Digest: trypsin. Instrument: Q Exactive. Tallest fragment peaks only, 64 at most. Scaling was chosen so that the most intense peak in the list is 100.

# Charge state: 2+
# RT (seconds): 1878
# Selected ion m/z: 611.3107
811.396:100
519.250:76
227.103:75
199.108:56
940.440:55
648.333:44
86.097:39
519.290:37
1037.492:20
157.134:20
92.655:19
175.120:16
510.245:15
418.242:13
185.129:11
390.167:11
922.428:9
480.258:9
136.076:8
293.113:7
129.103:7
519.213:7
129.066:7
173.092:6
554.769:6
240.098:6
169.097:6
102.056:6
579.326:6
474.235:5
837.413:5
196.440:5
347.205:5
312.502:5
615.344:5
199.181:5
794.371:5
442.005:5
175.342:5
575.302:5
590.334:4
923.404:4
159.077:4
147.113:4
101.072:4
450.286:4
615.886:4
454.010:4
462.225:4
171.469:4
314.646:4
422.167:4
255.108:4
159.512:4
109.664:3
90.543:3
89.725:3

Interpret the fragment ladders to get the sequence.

Precursor at m/z 611.3107 and 2+, hence neutral mass 1220.607 Da.

From the C-terminus, the y series, with water plus one proton (19.018) as its origin:
y1 175.120: +156.102 = R
y3 347.205: +172.085 = maybe A + T; order not shown
y4 418.242: +71.037 = A
y5 519.290: +101.048 = T
y6 648.333: +129.043 = E
y7 811.396: +163.063 = Y
y8 940.440: +129.044 = E
y9 1037.492: +97.052 = P
From the end of the y ladder to the whole peptide (MH+): 184.12 = maybe A + L/I; order not shown

Partial sequence: {184.12}PEYETA{172.085}R.

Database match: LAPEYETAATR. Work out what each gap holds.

Gap 184.12 -> LA (184.121)
Gap 172.085 -> AT (172.085)
Peptide mass: 1220.604 Da (calculated).

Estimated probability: 99%
Peaks accounted for:
175.120 y1
347.205 y3
418.242 y4
519.290 y5
648.333 y6
811.396 y7
940.440 y8
1037.492 y9
519.250 y9 2+
554.769 y10 2+
185.129 b2
794.371 y7-NH3
922.428 y8-H2O
510.245 y9-H2O 2+
157.134 a2
169.097 internal AP
173.092 internal TA
199.108 internal PE-CO
227.103 internal PE
293.113 internal EY
390.167 internal PEY
519.213 internal PEYE
86.097 imm. L/I
102.056 imm. E
136.076 imm. Y